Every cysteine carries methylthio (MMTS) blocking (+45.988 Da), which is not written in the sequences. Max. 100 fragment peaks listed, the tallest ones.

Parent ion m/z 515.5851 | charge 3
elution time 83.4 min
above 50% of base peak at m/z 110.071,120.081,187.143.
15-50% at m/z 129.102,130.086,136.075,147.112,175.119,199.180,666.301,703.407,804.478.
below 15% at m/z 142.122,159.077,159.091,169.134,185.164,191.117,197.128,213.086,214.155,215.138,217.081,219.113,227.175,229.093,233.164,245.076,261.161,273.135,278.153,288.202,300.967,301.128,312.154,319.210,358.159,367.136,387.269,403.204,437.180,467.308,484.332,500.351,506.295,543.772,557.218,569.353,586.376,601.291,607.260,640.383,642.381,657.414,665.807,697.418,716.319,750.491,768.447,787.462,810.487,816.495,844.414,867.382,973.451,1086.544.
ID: TLDEIEKDHWMK [near certain, 99%]
Elemental formula: C68H105N17O22S
Calculated monoisotopic mass: 1543.7341 Da
Matched intensity: 44%
Bonds covered: 8 of 11
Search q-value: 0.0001
Source protein: Probable intramembrane protease YKL100C (YKL100C, P34248)
Protein positions: 269-280
Species: Saccharomyces cerevisiae
Residues the ladder does not order: T1-L2, D3-E4, H9-W10
Annotation:
110.071 → immonium H
129.102 → y1-H2O
130.086 → y1-NH3
147.112 → y1
159.091 → immonium W
187.143 → a2
197.128 → b2-H2O
215.138 → b2
278.153 → y2
312.154 → b3-H2O
358.159 → int LDE
543.772 → y8^2+
601.291 → y4
665.807 → y10^2+
716.319 → y5
844.414 → y6
973.451 → y7
1086.544 → y8

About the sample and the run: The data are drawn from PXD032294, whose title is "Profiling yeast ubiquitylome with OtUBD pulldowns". Sample origin: Saccharomyces cerevisiae. Conditions of this sample: material: whole cell lysate, affinity pulldown eluate; medium: YPD; time: mid-exponential phase. The protein sample was treated with trypsin for digestion. The mass spectrometer was Q Exactive.